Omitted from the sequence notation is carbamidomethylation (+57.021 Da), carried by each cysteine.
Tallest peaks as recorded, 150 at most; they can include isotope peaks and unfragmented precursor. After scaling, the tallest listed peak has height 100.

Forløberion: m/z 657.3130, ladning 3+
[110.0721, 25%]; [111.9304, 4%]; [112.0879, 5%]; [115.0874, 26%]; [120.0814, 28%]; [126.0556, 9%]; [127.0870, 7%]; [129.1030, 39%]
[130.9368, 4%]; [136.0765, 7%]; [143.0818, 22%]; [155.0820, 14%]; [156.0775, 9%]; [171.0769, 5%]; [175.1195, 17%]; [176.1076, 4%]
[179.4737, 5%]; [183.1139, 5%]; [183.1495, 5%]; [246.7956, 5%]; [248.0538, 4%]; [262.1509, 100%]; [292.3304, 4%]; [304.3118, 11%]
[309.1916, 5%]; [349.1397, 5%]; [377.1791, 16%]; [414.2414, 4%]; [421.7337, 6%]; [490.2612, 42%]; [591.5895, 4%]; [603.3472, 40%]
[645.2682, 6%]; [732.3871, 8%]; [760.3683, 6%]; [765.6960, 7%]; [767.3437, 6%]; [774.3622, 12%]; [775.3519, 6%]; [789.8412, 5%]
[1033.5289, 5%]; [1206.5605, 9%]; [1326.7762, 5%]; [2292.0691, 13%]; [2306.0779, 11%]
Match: AAGPIKQFS(ph)EEEILDSR
Chance of being right: 99%
Calculated monoisotopic mass: 1968.9194 Da; Precursor mass error: -1.1 ppm; Cleavages seen: 7 of 16; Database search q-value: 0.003; Source protein: HSF-type DNA-binding domain-containing protein (A0A913XZ10); Position in protein: 388-404; Organism: Exaiptasia diaphana; Order taken from the database: G3-E11
Peak assignments: imm R-NH3 112.0879; a(2) 115.0874; imm F 120.0814; internal GP-CO 127.0870; b(2) 143.0818; internal GP 155.0820; y(1) 175.1195; y(2) 262.1509; y(3) 377.1791; y(4) 490.2612; y(5) 603.3472; y(6) 732.3871; y(10)-H3PO4 1206.5605

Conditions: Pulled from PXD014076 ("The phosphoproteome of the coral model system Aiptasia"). The biological source of the sample is Exaiptasia diaphana. Recorded for this sample: material: whole anemones; extract: TiO2 phosphopeptide enrichment after high pH fractionation. Digestion of the proteins employed trypsin. Multiply charged fragments may be listed at their singly charged m/z, since the data were charge-deconvoluted.